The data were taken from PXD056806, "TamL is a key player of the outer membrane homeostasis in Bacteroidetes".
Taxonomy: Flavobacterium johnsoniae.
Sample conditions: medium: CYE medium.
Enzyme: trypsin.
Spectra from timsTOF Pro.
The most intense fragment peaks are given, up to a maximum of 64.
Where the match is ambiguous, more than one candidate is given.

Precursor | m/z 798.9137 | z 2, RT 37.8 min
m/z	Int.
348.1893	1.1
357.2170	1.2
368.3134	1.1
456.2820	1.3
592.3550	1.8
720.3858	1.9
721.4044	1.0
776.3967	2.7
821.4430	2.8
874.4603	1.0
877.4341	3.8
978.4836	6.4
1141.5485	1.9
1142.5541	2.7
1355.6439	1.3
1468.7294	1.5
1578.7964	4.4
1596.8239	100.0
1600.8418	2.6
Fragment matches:
m/z 776.3967: y7
m/z 877.4341: y8
m/z 978.4836: y9
m/z 1141.5485: y10
m/z 1355.6439: y12
m/z 1468.7294: y13
m/z 357.2170: b3
m/z 456.2820: b4
m/z 720.3858: b6
m/z 821.4430: b7
m/z 874.4603: b8-H2O
m/z 1596.8239: parent
Peptide candidates:
1. KLDVYTTAENSSLR (0.99)
Molecular formula: C68H113N19O25
Calculated monoisotopic mass: 1595.8155 Da
Matched intensity: 89%
Cleavages seen: 7 of 13
Protein's organism: Flavobacterium johnsoniae
Order not shown by the fragments: A8-R14